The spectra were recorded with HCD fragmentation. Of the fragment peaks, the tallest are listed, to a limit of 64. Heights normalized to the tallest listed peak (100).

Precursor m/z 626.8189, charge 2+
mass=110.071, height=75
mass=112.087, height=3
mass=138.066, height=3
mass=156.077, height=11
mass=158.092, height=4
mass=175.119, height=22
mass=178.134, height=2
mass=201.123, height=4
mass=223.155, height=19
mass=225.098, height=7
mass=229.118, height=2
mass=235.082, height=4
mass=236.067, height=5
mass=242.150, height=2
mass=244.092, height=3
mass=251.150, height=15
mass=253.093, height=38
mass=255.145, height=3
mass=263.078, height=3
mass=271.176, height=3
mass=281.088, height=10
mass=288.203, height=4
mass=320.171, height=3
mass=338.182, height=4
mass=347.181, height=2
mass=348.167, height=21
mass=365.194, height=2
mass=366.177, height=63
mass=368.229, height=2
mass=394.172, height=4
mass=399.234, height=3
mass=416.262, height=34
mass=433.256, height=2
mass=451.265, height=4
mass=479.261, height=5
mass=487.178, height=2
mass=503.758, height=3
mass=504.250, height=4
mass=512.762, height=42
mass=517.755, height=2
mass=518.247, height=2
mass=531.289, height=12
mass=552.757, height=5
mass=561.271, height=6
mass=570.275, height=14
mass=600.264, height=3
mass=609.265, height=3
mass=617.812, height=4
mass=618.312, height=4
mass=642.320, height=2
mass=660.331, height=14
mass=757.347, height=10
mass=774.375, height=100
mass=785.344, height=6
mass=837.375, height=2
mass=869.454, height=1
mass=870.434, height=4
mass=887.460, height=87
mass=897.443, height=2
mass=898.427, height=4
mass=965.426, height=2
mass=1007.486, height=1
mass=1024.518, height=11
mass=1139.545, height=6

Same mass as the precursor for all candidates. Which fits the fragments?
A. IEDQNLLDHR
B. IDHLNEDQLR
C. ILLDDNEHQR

B (IDHLNEDQLR). Matching b and y ions: 4 for A, 16 for B and 3 for C.

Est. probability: 0.99
Marked peaks:
110.07  immonium H
112.09  immonium R-NH3
158.09  y1-NH3
175.12  y1
201.12  a2
223.16  internal HL-CO
225.10  internal DH-CO
229.12  b2
242.15  internal QL
244.09  internal NE
251.15  internal HL
253.09  internal DH
271.18  y2-NH3
288.20  y2
338.18  a3
348.17  b3-H2O
365.19  internal HLN
366.18  b3
399.23  y3-NH3
416.26  y3
451.27  a4
479.26  b4
487.18  internal NEDQ
503.76  y8-H2O²⁺
504.25  y8-NH3²⁺
512.76  y8²⁺
531.29  y4
561.27  y9-H2O²⁺
570.28  y9²⁺
617.81  precursor-H2O²⁺
618.31  precursor-H2O²⁺ M+1
642.32  y5-H2O
660.33  y5
757.35  y6-NH3
774.38  y6
837.38  b7
869.45  y7-H2O
870.43  y7-NH3
887.46  y7
965.43  b8
1007.49  y8-NH3
1024.52  y8
1139.55  y9